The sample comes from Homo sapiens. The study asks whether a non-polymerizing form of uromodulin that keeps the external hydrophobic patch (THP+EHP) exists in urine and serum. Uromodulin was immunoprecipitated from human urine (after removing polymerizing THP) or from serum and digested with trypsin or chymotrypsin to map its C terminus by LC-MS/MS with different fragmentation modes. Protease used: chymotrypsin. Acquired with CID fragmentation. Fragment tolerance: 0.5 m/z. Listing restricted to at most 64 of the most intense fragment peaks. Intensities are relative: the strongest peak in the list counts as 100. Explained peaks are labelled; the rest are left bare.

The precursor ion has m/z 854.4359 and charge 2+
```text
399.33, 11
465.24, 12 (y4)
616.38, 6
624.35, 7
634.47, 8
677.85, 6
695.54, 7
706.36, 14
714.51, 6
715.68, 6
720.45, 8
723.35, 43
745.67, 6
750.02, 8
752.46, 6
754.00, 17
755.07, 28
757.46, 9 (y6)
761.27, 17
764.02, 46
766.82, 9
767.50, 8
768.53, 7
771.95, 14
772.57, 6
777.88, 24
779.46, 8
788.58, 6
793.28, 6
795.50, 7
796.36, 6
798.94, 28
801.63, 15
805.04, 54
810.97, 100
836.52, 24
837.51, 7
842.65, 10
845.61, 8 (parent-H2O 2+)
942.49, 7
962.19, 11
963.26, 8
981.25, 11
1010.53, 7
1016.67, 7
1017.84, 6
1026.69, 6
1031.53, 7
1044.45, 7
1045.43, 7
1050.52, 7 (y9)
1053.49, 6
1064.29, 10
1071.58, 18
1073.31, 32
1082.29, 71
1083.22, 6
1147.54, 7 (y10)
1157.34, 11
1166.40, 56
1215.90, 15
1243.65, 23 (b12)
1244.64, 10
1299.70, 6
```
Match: TAPPPPPPPVYEPVSY (prob. 90%)
Mods: none
Elemental formula: C83H118N16O23
Theoretical neutral mass: 1706.8556 Da
Precursor mass error: +1.0 ppm
Matched intensity: 7%
Specificity: one end was not made by the enzyme
Residues whose order the peaks leave open: T1-P6, P8-V10, Y11-E12, P13-Y16